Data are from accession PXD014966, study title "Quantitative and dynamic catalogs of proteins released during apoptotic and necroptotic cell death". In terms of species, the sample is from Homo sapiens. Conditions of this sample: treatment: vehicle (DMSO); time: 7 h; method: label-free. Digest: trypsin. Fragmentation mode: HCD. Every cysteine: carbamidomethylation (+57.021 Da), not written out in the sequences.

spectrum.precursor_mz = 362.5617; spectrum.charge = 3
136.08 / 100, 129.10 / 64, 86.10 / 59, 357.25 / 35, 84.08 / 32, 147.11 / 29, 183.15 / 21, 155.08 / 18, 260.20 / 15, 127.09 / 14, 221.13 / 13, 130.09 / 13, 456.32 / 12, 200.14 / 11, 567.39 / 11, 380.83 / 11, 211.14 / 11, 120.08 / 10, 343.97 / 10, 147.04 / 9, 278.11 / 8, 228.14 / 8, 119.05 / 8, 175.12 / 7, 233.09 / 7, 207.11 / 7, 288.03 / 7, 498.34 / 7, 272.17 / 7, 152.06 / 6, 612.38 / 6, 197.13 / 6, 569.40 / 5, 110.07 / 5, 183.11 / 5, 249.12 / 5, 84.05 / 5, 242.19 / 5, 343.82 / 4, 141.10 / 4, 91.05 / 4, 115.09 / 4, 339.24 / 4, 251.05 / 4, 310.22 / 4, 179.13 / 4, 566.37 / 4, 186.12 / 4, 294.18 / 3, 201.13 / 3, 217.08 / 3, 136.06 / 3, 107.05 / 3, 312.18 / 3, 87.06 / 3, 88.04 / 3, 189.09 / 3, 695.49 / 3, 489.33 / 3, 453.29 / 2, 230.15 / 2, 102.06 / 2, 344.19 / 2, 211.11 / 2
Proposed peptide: YNLKPIPLK
Confidence: 0.99
Chemical formula: C53H88N12O12 | Monoisotopic mass: 1084.6645 Da | Precursor error: -1.1 ppm | Backbone bonds with an ion: 6 of 8 | From protein: Serine/threonine-protein phosphatase 1 regulatory subunit 10 (PPP1R10, Q96QC0) | Taxon: Homo sapiens | Precursor neutral mass: 1084.663 Da
Interpreted peaks: 84.08 is K-NH3 immonium, 86.10 is L/I immonium, 87.06 is N immonium, 129.10 is y1-H2O, 130.09 is y1-NH3, 136.08 is Y immonium, 147.11 is y1, 179.13 is y3 2+, 183.15 is internal PI-CO, 200.14 is internal NL-CO, 211.14 is internal PI, 228.14 is internal NL, 242.19 is y2-H2O, 260.20 is y2, 278.11 is b2, 357.25 is y3, 453.29 is y8-NH3 2+, 567.39 is y5, 695.49 is y6